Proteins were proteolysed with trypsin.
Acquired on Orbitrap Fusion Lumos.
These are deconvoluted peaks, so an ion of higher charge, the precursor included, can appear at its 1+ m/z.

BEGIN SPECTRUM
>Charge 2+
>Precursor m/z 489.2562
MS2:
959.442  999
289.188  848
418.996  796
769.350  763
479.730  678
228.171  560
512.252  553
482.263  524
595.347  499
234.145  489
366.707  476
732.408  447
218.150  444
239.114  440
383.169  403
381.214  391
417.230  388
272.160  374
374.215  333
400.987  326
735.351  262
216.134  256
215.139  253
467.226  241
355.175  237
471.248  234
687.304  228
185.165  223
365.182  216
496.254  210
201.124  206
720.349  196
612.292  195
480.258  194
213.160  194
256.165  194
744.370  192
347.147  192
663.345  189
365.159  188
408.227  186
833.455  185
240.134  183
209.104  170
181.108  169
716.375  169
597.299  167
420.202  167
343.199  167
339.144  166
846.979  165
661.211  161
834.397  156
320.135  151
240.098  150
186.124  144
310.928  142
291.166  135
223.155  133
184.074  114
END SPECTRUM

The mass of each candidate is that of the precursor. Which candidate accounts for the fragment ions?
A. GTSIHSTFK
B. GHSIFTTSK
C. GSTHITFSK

C (GSTHITFSK). Count of matched b and y ions: 4 for A, 2 for B and 12 for C.

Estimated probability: 99%
Fragment assignments:
234.145  y(2)
381.214  y(3)
482.263  y(4)
595.347  y(5)
732.408  y(6)
366.707  y(6) 2+
833.455  y(7)
417.230  y(7) 2+
383.169  b(4)
496.254  b(5)
597.299  b(6)
744.370  b(7)
216.134  y(2)-H2O
408.227  y(7)-H2O 2+
365.159  b(4)-H2O
355.175  a(4)
716.375  a(7)
480.258  precursor-H2O 2+